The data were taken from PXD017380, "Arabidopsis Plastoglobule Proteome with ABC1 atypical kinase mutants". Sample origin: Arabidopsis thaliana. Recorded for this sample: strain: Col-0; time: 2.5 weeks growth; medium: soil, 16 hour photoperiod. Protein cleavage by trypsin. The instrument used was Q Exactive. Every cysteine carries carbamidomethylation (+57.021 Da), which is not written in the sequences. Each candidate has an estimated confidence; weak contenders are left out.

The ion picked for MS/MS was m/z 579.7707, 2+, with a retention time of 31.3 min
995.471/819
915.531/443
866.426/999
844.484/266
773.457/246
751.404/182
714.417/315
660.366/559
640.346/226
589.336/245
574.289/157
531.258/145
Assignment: YEDFTDLQK 90%
Mods: none
Error: +2.4 ppm
Share of listed intensity explained: 43%
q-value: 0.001
From protein: (thale cress) hypothetical protein (AT9943_LOCUS20269, A0A7G2FBS9)
Species: Arabidopsis thaliana
Stretches of unproven order: F4-K9
Fragment matches: 751.404 = y(6), 866.426 = y(7), 995.471 = y(8)